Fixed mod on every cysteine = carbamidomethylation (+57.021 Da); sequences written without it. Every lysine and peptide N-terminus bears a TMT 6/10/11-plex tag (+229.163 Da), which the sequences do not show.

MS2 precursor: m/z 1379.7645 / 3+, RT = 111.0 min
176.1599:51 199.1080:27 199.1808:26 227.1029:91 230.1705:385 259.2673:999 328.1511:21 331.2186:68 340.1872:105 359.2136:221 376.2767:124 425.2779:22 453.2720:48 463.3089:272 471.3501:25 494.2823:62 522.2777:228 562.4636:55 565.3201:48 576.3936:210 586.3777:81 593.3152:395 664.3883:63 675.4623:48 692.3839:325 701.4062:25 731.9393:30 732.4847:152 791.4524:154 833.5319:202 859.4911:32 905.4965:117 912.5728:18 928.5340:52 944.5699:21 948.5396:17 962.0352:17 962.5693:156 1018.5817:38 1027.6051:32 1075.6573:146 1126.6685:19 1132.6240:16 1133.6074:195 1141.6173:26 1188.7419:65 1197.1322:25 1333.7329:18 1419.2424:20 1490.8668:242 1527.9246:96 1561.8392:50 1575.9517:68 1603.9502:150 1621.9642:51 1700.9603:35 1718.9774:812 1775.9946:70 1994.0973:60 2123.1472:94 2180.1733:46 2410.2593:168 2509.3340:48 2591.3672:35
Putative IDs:
1. EYAVVNLDKLN(+0.98)GFAEGTEVTPELLLETGVISK [0.98]
Modifications: deamidation on N11
Calculated mass: 4136.2753 Da
Mass error: -0.9 ppm
Bonds covered: 28 of 31
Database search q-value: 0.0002
Taxon: Bacillus subtilis
Precursor neutral mass: 4136.272 Da
Annotation: y1+ = 376.2767, y2+ = 463.3089, y3+ = 576.3936, y4+ = 675.4623, y5+ = 732.4847, y6+ = 833.5319, y7+ = 962.5693, y8+ = 1075.6573, y9+ = 1188.7419, y12+ = 1527.9246, b1+ = 359.2136, b2+ = 522.2777, b3+ = 593.3152, b4+ = 692.3839, b5+ = 791.4524, b6+ = 905.4965, b7+ = 1018.5817, b8+ = 1133.6074, b9+ = 1490.8668, b10+ = 1603.9502, b11+ = 1718.9774, b12+ = 1775.9946, b13++ = 962.0352, b14+ = 1994.0973, b15+ = 2123.1472, b16+ = 2180.1733, b18+ = 2410.2593, b19+ = 2509.3340, y7-H2O+ = 944.5699, b11-H2O+ = 1700.9603, a1+ = 331.2186, a2+ = 494.2823, a3+ = 565.3201, a4+ = 664.3883, a10+ = 1575.9517, internal-TP = 199.1080, internal-PE = 227.1029, internal-TPE = 328.1511, internal-PEL = 340.1872, internal-PELL = 453.2720, internal-KL = 471.3501, internal-LDK = 586.3777, internal-DKLN(+0.98) = 701.4062, tag ion = 230.1705

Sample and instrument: The sample comes from Bacillus subtilis PY79. Sample details: strain: PY79; material: mature spores; extract: high pH reversed-phase peptide fraction; fraction: 5. The sample was digested using trypsin. Instrument used: Orbitrap Fusion.